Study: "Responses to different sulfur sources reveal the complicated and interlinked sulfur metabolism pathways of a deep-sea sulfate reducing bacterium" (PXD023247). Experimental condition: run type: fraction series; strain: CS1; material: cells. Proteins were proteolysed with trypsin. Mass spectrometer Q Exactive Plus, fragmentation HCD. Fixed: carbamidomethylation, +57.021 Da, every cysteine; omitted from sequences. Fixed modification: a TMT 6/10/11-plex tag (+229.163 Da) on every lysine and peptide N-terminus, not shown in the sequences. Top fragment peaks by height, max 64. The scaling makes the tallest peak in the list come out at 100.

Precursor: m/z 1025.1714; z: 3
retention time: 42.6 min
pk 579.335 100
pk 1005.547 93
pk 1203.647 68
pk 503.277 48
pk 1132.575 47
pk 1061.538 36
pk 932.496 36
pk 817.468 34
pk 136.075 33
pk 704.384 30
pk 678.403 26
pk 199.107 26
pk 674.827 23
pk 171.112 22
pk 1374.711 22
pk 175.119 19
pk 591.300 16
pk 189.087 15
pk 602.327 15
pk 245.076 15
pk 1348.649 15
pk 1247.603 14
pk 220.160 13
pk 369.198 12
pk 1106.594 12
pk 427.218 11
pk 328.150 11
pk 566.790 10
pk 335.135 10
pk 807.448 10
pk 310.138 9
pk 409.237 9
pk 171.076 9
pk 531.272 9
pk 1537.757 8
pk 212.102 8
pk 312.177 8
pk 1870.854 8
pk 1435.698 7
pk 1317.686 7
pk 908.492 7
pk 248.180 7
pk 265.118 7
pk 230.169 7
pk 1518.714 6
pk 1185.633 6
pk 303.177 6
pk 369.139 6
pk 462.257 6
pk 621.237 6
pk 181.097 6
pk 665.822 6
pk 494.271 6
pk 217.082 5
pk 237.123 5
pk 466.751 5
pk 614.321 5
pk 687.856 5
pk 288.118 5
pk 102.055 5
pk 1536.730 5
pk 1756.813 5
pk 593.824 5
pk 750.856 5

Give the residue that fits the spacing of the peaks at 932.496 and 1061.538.
The peaks are 129.042 apart, matching glutamate (E) with residue mass 129.043.

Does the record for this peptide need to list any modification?
Yes, specifically deamidation on N9.

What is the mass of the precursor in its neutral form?
The expression (m/z − 1.00728) × 3 evaluates to 3072.492 Da.

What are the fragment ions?
102.055 [imm. E] | 136.075 [imm. Y] | 171.076 [internal TS-H2O] | 171.112 [internal LG] | 175.119 [y1] | 181.097 [internal PT-H2O] | 189.087 [internal TS] | 199.107 [internal PT] | 212.102 [internal NP] | 217.082 [internal N(deam)T] | 230.169 [whole tag] | 237.123 [internal TY-CO] | 245.076 [internal DE] | 265.118 [internal TY] | 288.118 [internal AN(deam)T] | 310.138 [internal PTE-H2O] | 312.177 [y2] | 328.150 [internal PTE] | 335.135 [internal YGN] | 369.198 [y3] | 427.218 [internal PTEV] | 462.257 [b2] | 494.271 [y9-H2O++] | 503.277 [y9++] | 579.335 [y5] | 591.300 [b3] | 602.327 [y11++] | 678.403 [y6] | 687.856 [y13++] | 704.384 [b4] | 807.448 [y7] | 817.468 [b5] | 908.492 [y8] | 932.496 [b6] | 1005.547 [y9] | 1061.538 [b7] | 1106.594 [y10] | 1132.575 [b8] | 1185.633 [y11-H2O] | 1203.647 [y11] | 1247.603 [b9] | 1317.686 [y12] | 1348.649 [b10] | 1374.711 [y13] | 1518.714 [b12-H2O] | 1536.730 [b12] | 1756.813 [b14] | 1870.854 [b15]

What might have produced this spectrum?
TMELLDEAN(deam)TSTYGNPTPTEVPLGHR, 99%

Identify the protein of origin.
Hydroxylamine reductase (priS, A0ABX6NGL5), residues 209 to 234 (other genes whose proteins hold it: 1).

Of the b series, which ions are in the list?
b2, b3, b4, b5, b6, b7, b8, b9, b10, b12, b14 and b15.

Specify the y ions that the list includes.
y1, y2, y3, y5, y6, y7, y8, y9, y10, y11, y12 and y13.